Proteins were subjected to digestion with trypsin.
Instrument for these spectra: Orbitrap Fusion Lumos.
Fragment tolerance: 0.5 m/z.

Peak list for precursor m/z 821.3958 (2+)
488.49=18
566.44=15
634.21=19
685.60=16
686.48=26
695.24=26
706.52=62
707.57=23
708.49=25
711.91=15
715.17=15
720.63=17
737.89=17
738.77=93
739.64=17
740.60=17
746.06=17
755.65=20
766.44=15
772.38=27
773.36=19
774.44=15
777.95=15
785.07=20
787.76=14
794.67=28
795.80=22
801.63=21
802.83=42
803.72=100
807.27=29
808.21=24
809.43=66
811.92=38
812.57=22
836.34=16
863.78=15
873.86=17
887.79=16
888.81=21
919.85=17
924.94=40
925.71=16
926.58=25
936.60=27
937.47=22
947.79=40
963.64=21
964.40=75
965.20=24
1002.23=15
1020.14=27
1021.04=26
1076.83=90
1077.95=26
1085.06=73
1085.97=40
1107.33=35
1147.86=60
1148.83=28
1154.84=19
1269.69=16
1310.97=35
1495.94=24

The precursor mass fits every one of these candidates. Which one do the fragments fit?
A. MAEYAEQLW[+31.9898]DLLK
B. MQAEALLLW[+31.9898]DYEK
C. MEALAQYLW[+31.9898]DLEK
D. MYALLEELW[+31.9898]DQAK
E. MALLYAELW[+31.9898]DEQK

Candidate A, MAEYAEQLW[+31.9898]DLLK. Totals of matched b and y ions: 14 for A, 3 for B, 4 for C, 3 for D and 3 for E.

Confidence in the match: 0.90
Explained peaks: y4 488.49 | y5 706.52 | y7 947.79 | y8 1076.83 | y9 1147.86 | y10 1310.97 | y11²⁺ 720.63 | b5 566.44 | b8 936.60 | b9 1154.84 | b10 1269.69 | b12 1495.94 | y6-H2O 801.63 | precursor-H2O²⁺ 811.92 | y5+i 707.57 | y8+i 1077.95 | y9+i 1148.83